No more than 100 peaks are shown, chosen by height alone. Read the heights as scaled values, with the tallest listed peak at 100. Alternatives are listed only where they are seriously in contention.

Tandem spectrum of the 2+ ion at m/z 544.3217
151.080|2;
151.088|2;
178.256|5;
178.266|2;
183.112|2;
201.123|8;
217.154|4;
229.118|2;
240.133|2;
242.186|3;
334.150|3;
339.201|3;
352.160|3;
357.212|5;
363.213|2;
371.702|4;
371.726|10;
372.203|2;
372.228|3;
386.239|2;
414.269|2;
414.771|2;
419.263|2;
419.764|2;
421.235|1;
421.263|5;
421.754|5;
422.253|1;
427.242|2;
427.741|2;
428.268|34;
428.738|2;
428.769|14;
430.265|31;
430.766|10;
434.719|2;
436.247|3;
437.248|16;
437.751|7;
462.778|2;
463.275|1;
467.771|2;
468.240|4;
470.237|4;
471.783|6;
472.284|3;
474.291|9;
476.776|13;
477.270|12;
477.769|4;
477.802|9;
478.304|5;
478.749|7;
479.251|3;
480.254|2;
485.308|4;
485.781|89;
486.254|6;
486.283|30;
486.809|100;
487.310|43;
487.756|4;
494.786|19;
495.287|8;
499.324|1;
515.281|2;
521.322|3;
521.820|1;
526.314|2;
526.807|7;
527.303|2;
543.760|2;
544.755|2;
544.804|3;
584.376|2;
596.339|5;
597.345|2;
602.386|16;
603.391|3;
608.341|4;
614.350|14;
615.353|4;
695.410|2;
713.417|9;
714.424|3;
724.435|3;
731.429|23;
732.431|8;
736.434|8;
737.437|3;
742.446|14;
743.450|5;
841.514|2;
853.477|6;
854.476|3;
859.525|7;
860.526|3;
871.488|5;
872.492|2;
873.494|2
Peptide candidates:
1) DLKEKKEVV (prob. 0.99)
Theoretical neutral mass: 1086.6285 Da; Precursor mass error: +0.3 ppm; Intensity explained: 73%; Bond coverage: 8 of 8; Taxon: Homo sapiens; Neutral mass: 1086.629 Da; Order not fixed by the main ion series: none
Labelled peaks: 201.123: a2 | 217.154: y2 | 229.118: b2 | 242.186: int LK | 339.201: b3-H2O | 357.212: b3 | 363.213: b6-NH3^2 | 371.726: b6^2 | 372.228: b6^2 13C | 386.239: int KEK | 421.263: y7-H2O^2 | 421.754: y7-NH3^2 | 422.253: y7-NH3^2 13C | 427.242: b7-H2O^2 | 427.741: b7-H2O^2 13C | 430.265: y7^2 | 430.766: y7^2 13C | 436.247: b7^2 | 468.240: b4-H2O | 474.291: y4 | 476.776: b8-H2O^2 | 477.270: b8-NH3^2 | 477.769: b8-NH3^2 13C | 477.802: y8-H2O^2 | 478.304: y8-H2O^2 13C | 485.308: int KKEV | 485.781: b8^2 | 486.254: b4 | 486.283: b8^2 13C | 486.809: y8^2 | 487.310: y8^2 13C | 499.324: int LKEK | 515.281: int EKKE | 584.376: y5-H2O | 596.339: b5-H2O | 597.345: b5-H2O 13C | 602.386: y5 | 603.391: y5 13C | 614.350: b5 | 615.353: b5 13C | 713.417: y6-H2O | 714.424: y6-H2O 13C | 724.435: b6-H2O | 731.429: y6 | 732.431: y6 13C | 742.446: b6 | 743.450: b6 13C | 841.514: y7-H2O | 853.477: b7-H2O | 854.476: b7-H2O 13C | 859.525: y7 | 860.526: y7 13C | 871.488: b7 | 872.492: b7 13C | 873.494: b7 13C2

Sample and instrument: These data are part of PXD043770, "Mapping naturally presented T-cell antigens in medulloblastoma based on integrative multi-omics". This one is from Homo sapiens. Experimental condition: material: brain tumor tissue; clinical group: medulloblastoma; extract: HLA class I immunoprecipitation (W6/32). Which protease was used? None; the peptides were measured undigested. The instrument was Orbitrap Fusion Lumos, and the fragmentation method was CID.